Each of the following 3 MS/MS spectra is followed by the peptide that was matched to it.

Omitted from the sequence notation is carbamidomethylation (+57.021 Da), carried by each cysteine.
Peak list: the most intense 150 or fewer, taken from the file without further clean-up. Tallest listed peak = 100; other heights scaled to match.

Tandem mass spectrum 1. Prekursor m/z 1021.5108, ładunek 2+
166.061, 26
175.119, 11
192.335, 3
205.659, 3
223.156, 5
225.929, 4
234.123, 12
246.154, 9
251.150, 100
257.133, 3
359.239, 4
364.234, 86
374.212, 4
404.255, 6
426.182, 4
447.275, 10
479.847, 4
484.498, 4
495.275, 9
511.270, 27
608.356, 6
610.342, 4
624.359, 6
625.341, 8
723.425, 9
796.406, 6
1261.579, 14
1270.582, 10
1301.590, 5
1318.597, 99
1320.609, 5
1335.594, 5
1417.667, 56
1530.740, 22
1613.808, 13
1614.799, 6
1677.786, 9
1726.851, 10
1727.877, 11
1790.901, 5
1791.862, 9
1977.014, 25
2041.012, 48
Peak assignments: [(175.119, "y1"), (246.154, "y2"), (359.239, "y3"), (625.341, "y5"), (796.406, "y7"), (1261.579, "y11"), (1318.597, "y12"), (1417.667, "y13"), (1530.740, "y14"), (1677.786, "y15"), (251.150, "b2"), (364.234, "b3"), (511.270, "b4"), (624.359, "b5"), (723.425, "b6"), (447.275, "b4-CH4SO"), (223.156, "a2"), (2041.012, "p"), (374.212, "internal LM[Oxidation]L")]
Candidates, best first:
1) IHLM[Oxidation]LVGGNYMGNHELAR at M+1 (probable)
PTMs: oxidation on M4
Observed mass: 2041.007 Da (M+1 peak)
Order not shown by the fragments: I1-H2, G8-M11, G12-N13, H14-E15

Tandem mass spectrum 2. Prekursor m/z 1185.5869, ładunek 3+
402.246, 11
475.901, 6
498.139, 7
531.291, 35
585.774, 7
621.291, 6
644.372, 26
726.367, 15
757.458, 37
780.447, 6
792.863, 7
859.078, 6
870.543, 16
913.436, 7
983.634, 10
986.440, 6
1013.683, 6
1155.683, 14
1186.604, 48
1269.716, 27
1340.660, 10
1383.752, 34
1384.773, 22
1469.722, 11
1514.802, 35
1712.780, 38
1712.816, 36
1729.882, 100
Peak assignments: [(402.246, "y3"), (531.291, "y4"), (644.372, "y5"), (757.458, "y6"), (870.543, "y7"), (983.634, "y8"), (1155.683, "y10"), (1269.716, "y11"), (1383.752, "y12"), (1514.802, "y13"), (1729.882, "y15"), (726.367, "b6"), (585.774, "b10^2"), (621.291, "b11^2"), (1340.660, "b12"), (1469.722, "b13"), (1712.780, "b15"), (913.436, "b16^2")]
Candidates, best first:
1) VRFAHDCVGQAVENEISQMNNGDILLLENLR (confident)
PTMs: only the fixed ones
Source protein: Phosphoglycerate kinase (pgk, A0A060HG26)
Observed mass: 3553.739 Da
Order not shown by the fragments: V1-D6, C7-Q10, N14-E15, S17-Q18, G22-D23, N29-R31

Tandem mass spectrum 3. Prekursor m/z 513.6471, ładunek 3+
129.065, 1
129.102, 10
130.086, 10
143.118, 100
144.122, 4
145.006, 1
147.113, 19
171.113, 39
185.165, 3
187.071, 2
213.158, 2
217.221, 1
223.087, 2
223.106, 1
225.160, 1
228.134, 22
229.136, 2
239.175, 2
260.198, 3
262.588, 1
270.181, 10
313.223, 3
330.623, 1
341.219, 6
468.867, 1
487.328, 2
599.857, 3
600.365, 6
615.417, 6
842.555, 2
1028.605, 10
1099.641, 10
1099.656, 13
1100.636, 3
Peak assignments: [(147.113, "y1"), (260.198, "y2"), (487.328, "y4"), (615.417, "y5"), (842.555, "y7"), (1028.605, "y9"), (1099.641, "y10"), (599.857, "y11^2"), (171.113, "b2"), (228.134, "b3"), (341.219, "b4"), (129.102, "y1-H2O"), (130.086, "y1-NH3"), (143.118, "a2"), (313.223, "a4"), (129.065, "internal AG"), (185.165, "internal LV-CO"), (187.071, "internal GE"), (213.158, "internal LV"), (270.181, "internal GLV"), (144.122, "a2 13C"), (229.136, "b3 13C"), (1100.636, "y10 13C")]
Candidates, best first:
1) GLGLVAGENIKNLLK (confident)
PTMs: none
Source protein: Small ribosomal subunit protein uS5 (rps5p, A0A060HQ02)
Observed mass: 1537.919 Da
Order not shown by the fragments: G1-L2, G7-E8, N9-I10, N12-L13

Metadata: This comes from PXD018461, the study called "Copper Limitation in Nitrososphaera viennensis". The material is from Nitrososphaera viennensis EN76. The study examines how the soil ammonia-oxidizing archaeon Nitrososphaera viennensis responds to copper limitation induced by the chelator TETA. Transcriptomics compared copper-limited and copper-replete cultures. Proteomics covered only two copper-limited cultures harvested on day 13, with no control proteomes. The proteins underwent trypsin digestion. Instrument for these spectra: Q Exactive Plus. Fragment m/z values are singly charged equivalents where a charge could be assigned, and as recorded otherwise.